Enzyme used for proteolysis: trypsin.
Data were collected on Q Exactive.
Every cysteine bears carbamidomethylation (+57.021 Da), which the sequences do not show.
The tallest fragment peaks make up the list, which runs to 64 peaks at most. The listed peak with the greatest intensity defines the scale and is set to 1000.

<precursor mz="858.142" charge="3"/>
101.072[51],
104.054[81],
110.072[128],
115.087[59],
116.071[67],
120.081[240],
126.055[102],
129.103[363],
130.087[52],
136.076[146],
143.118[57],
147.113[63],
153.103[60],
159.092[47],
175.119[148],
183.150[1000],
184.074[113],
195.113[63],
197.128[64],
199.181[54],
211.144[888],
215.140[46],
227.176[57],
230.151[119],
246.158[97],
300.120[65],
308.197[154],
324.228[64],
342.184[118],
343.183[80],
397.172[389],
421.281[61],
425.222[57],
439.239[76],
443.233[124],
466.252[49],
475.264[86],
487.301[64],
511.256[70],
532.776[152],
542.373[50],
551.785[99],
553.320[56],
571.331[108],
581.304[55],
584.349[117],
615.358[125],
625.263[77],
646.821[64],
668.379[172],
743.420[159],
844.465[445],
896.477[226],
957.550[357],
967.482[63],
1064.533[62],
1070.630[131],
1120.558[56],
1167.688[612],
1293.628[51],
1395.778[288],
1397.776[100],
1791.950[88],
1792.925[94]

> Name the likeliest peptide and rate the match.
LPPLMTKPPSDPMPLLTQQQIAR (secure, 99%)

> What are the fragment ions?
{"Q immonium": 101.07, "M immonium": 104.05, "y1": 175.12, "a2": 183.15, "PP internal": 195.11, "LT-18 internal": 197.13, "LL-28 internal": 199.18, "b2": 211.14, "LT internal": 215.14, "LL internal": 227.18, "TK internal": 230.15, "y2": 246.16, "PSD internal": 300.12, "b3": 308.20, "PLL internal": 324.23, "PLM internal": 342.18, "PPSD internal": 397.17, "b4": 421.28, "PPLM internal": 439.24, "PLMT internal": 443.23, "y4": 487.30, "PLMTK internal": 571.33, "y10^2": 584.35, "y5": 615.36, "PPSDPM internal": 625.26, "PPLMTK internal": 668.38, "y6": 743.42, "y7": 844.47, "y16^2": 896.48, "y8": 957.55, "y9": 1070.63, "y10": 1167.69, "y12": 1395.78, "y16": 1791.95}

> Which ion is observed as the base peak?
m/z: 183.150 | Ion: a2 | Description: the first 2 residues (LP), charge 1+, minus CO